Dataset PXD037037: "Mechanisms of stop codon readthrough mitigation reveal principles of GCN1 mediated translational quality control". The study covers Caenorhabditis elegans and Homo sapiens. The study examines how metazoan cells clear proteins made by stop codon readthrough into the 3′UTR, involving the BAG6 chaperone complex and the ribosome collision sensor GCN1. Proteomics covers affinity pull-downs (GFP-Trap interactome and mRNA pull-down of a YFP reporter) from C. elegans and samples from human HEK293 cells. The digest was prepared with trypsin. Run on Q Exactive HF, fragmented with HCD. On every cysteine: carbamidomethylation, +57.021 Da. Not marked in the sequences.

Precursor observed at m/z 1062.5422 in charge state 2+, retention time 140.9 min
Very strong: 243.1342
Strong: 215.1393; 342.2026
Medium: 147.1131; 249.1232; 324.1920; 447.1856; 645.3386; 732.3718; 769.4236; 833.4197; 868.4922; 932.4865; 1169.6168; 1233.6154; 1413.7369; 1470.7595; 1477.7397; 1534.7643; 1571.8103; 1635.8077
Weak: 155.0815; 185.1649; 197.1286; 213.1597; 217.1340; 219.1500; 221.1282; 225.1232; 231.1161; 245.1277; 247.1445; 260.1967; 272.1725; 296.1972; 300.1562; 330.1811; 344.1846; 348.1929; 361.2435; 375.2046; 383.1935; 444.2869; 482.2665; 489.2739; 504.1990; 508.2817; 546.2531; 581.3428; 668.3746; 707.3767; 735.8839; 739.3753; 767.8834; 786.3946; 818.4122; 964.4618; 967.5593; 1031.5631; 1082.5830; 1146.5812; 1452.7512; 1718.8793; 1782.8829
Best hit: ELVFTGPFSDVVTSHM[Oxidation]TLK [0.99]
PTMs: oxidation on M16
Formula: C96H150N22O30S
Bonds covered: 16 of 18
Protein match: Major sperm protein (vpr-1, O44782)
Position in protein: 15-33
Organism: Caenorhabditis elegans
Measured neutral mass: 2123.070 Da
Interpreted peaks: y1 (147.1131), int(GP) (155.0815), int(LV-28) (185.1649), int(LV) (213.1597), a2 (215.1393), int(PF-28) (217.1340), int(VF-28) (219.1500), int(FT-28) (221.1282), b2-18 (225.1232), b2 (243.1342), int(PF) (245.1277), int(VF) (247.1445), int(FT) (249.1232), y2 (260.1967), b3-18 (324.1920), int(VFT-18) (330.1811), b3 (342.2026), int(VFT) (348.1929), y3 (361.2435), int(PFSD) (447.1856), b4 (489.2739), y4 (508.2817), int(PFSDV) (546.2531), y5-64 (581.3428), y5 (645.3386), y6-64 (668.3746), y13-64^2+ (707.3767), y6 (732.3718), y14-64^2+ (735.8839), y13^2+ (739.3753), y14^2+ (767.8834), y7-64 (769.4236), y15^2+ (818.4122), y7 (833.4197), y8-64 (868.4922), y8 (932.4865), y9-64 (967.5593), y9 (1031.5631), y10-64 (1082.5830), y10 (1146.5812), y11-64 (1169.6168), y11 (1233.6154), y13-64 (1413.7369), y14-64 (1470.7595), y13 (1477.7397), y14 (1534.7643), y15-64 (1571.8103), y15 (1635.8077), y16-64 (1718.8793), y16 (1782.8829)